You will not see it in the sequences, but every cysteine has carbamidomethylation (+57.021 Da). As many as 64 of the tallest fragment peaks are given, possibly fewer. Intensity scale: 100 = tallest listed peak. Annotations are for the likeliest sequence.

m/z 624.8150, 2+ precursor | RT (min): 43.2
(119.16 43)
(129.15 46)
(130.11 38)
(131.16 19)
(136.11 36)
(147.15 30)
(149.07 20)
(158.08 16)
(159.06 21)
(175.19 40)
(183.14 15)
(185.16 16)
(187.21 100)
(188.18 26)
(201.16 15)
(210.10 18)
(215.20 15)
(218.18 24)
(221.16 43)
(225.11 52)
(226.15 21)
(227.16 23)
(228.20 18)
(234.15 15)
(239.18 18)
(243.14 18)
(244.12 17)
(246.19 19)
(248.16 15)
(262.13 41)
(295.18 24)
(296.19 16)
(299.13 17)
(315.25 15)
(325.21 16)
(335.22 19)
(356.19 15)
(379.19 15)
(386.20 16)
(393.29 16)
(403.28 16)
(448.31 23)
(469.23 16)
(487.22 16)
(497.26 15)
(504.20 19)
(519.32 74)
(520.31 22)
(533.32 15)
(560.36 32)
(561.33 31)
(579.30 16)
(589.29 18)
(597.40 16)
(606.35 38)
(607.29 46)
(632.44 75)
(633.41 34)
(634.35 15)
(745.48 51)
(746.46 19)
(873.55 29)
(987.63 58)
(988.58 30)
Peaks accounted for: 175.19 y1 +R; 335.22 y2 +C; 448.31 y3 +L; 519.32 y4 +A; 632.44 y5 +I; 745.48 y6 +L; 873.55 y7 +Q; 987.63 y8 +N; 262.13 b2 +TC; 504.20 b4 +NQ; 487.22 b4-NH3; 234.15 a2; 589.29 a5; 520.31 y4 13C; 633.41 y5 13C; 746.46 y6 13C; 988.58 y8 13C
Sequence: TCNQLIALCR
Certainty: 99%
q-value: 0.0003; From protein: Kinetoplast polyadenylation/uridylation factor 2 (Tb11.01.5980, Q381Z9); Position in protein: 296-305; Taxon: Trypanosoma brucei; Measured neutral mass: 1247.615 Da; Stretches of unproven order: T1-C2

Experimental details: Organism(s): Trypanosoma brucei. Sample details: strain: procyclic form 29-13; material: mitochondrial extract; extract: streptavidin pulldown of biotinylated proteins; genotype: RESC6-TurboID, RESC14 RNAi. The digestion used trypsin. Setup: Orbitrap Fusion Lumos, HCD. MS2 resolution: low (0.5 m/z tolerance).